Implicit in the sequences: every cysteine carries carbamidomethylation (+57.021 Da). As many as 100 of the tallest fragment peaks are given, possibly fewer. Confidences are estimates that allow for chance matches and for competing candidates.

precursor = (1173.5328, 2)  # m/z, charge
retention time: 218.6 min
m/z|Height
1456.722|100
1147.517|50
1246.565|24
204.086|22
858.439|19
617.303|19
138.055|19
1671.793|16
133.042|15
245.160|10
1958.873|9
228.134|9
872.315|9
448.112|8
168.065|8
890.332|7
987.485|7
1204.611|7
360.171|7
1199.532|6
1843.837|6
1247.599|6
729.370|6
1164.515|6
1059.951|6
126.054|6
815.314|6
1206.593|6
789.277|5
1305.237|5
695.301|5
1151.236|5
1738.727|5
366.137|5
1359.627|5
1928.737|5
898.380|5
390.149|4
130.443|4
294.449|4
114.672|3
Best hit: GGICN(+0.98)GDGGTPLVCEGLAHGVASF (strong, 90%)
Modifications: deamidation on N5
Calculated mass: 2345.0416 Da
Mass error: +4.0 ppm
Cleavages seen: 11 of 23
Protein: Azurocidin (AZU1, P20160)
Organism: Homo sapiens
Order not fixed by the main ion series: G1-I3, G6-D7, P11-L12, G16-A18, H19-F24
Fragment annotation:
| m/z | ion |
|---|---|
| 133.042 | C(cam) immonium |
| 228.134 | b3 |
| 448.112 | internal-CN(+0.98)GD |
| 617.303 | y6 |
| 789.277 | b9 |
| 858.439 | y9 |
| 872.315 | b10-H2O |
| 890.332 | b10 |
| 987.485 | y10 |
| 1059.951 | y21^2+ |
| 1147.517 | y11 |
| 1164.515 | prec-H2O^2+ |
| 1199.532 | b13 |
| 1246.565 | y12 |
| 1456.722 | y14 |
| 1671.793 | y17 |
| 1843.837 | y19 |
| 1958.873 | y20 |

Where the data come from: Sample: Homo sapiens. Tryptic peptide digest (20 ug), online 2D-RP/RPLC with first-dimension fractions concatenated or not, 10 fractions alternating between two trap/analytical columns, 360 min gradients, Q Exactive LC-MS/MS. Fragmented using HCD.